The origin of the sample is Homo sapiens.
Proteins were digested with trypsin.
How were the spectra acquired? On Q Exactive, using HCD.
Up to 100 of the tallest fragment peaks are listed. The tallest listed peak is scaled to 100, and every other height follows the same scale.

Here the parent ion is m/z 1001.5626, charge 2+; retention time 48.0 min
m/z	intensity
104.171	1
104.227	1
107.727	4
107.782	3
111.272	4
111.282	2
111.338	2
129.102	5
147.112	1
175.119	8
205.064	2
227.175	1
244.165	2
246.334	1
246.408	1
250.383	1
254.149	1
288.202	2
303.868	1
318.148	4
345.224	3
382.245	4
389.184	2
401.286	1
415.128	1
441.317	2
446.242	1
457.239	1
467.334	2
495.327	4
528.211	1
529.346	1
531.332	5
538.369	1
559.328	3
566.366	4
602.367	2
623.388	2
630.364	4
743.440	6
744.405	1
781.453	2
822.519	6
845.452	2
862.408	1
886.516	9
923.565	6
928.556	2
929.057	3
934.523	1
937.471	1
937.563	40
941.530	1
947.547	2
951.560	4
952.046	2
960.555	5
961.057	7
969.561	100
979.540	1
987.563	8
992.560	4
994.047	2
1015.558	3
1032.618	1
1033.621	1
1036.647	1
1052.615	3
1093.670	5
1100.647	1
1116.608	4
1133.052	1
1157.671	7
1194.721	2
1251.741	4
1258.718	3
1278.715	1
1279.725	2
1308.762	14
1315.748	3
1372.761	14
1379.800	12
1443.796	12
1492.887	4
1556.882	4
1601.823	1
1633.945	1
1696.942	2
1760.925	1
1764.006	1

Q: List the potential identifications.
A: KLGM[+15.9949]IAGGTGITPM[+15.9949]LQLIR, probability 99%

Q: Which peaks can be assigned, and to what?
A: 175.119 (y1); 205.064 (int GM[+15.9949]); 227.175 (int LI); 288.202 (y2); 318.148 (int LGM[+15.9949]); 382.245 (b4-CH4SO); 389.184 (int M[+15.9949]LQ); 401.286 (y3); 446.242 (b4); 495.327 (b5-CH4SO); 529.346 (y4); 531.332 (a5); 559.328 (b5); 566.366 (b6-CH4SO); 602.367 (a6); 623.388 (b7-CH4SO); 630.364 (b6); 744.405 (b8); 781.453 (b9-CH4SO); 822.519 (y7-CH4SO); 845.452 (b9); 886.516 (y7); 923.565 (y8-CH4SO); 951.560 (b11-CH4SO); 969.561 (y8-H2O); 987.563 (y8); 992.560 (parent-H2O^2); 1015.558 (b11); 1036.647 (y9-CH4SO); 1052.615 (b12-CH4SO); 1093.670 (y10-CH4SO); 1100.647 (y9); 1116.608 (b12); 1157.671 (y10); 1194.721 (y11-CH4SO); 1251.741 (y12-CH4SO); 1258.718 (y11); 1308.762 (y13-CH4SO); 1315.748 (y12); 1372.761 (y13); 1379.800 (y14-CH4SO); 1443.796 (y14); 1492.887 (y15-CH4SO); 1556.882 (y15); 1601.823 (b16); 1696.942 (y17-CH4SO); 1760.925 (y17); 1764.006 (b18-CH4SO)

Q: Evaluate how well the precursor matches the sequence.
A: Computed m/z 1001.5630, giving -0.4 ppm error.

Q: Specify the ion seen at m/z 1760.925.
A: At m/z 1760.925 the ion is y17, which denotes the last 17 residues (GMIAGGTGITPMLQLIR), charge 1+.

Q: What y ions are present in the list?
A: y1, y2, y3, y4, y7, y8, y9, y10, y11, y12, y13, y14, y15 and y17.

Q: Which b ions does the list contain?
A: b4, b5, b6, b8, b9, b11, b12 and b16.